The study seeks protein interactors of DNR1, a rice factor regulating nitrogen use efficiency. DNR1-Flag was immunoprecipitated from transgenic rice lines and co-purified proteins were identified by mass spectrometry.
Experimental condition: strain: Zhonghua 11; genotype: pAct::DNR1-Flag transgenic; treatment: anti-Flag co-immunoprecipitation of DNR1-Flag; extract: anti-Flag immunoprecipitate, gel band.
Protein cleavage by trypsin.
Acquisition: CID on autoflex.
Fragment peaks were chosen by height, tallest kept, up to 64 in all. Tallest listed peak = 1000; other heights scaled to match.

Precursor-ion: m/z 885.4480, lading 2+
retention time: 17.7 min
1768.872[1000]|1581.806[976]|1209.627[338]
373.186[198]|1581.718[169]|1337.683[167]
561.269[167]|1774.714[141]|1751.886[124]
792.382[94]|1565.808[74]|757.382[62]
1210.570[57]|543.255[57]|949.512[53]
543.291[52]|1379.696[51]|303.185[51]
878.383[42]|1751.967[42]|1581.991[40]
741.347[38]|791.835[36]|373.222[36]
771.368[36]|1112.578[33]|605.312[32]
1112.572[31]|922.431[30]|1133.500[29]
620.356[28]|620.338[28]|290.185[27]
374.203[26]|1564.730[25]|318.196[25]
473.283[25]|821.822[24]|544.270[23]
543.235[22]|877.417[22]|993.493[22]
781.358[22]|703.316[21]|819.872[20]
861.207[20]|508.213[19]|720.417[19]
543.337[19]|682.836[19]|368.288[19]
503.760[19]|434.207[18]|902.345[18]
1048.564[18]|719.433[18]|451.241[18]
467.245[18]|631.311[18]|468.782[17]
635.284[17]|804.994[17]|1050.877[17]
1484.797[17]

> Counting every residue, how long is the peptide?
Residue count: 15.

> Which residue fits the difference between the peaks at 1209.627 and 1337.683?
Peak-to-peak difference 128.056; matches glutamine (Q), residue mass 128.059.

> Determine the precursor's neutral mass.
The m/z less the proton mass (1.00728), all multiplied by 2, is 1768.881 Da.

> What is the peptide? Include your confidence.
STPFQPYTEVFGLQR
Certainty: 99%

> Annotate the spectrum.
373.186  int PFQ
473.283  y4+
543.255  b5-H2O+
561.269  b5+
605.312  y10++
620.356  y5+
922.431  b8+
949.512  y8+
1112.572  y9+
1209.627  y10+
1337.683  y11+
1581.806  y13+

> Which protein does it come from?
Chlorophyll a-b binding protein, chloroplastic (RCABP69, Q6Z411), residues 120 to 134; it is shared, with other genes numbering 1.

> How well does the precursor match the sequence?
The expected m/z is 885.4465, making the error +1.7 ppm.